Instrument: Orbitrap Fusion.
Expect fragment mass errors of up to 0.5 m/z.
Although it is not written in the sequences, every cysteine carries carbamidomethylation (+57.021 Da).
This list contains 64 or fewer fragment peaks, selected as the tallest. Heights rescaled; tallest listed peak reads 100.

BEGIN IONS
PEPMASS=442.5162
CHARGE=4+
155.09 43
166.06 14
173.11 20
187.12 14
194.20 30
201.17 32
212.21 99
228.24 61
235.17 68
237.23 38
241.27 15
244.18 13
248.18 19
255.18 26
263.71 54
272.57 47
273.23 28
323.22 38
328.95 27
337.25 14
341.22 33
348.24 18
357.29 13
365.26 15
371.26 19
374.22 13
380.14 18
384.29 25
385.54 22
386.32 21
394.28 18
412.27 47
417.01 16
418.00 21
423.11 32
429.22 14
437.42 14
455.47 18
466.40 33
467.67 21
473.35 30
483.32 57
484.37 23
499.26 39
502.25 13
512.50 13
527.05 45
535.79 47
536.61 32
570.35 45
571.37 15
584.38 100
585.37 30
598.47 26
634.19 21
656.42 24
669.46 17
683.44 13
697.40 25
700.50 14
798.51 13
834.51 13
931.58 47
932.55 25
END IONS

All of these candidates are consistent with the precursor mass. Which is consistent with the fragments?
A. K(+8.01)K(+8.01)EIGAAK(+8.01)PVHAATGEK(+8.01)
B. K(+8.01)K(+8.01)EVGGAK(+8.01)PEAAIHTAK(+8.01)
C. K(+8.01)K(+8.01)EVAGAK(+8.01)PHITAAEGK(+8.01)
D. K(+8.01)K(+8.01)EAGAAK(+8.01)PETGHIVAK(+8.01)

Option C.

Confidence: firm, 99%
Fragment assignments:
155.09  y_1
194.20  y_2-H2O
212.21  y_2
273.23  b_2
341.22  y_3
384.29  b_3-H2O
394.28  y_4-H2O
412.27  y_4
418.00  y_8 2+
423.11  y_13 3+
466.40  y_9 2+
467.67  b_9 2+
483.32  y_5
499.26  y_15 3+
527.05  b_10-H2O 2+
535.79  b_10 2+
584.38  y_6
585.37  y_6 13C
598.47  y_12 2+
634.19  y_13 2+ or b_12-H2O 2+
669.46  b_13-H2O 2+
683.44  y_14 2+ or b_7-NH3
697.40  y_7
700.50  b_7
834.51  y_8
931.58  y_9
932.55  y_9 13C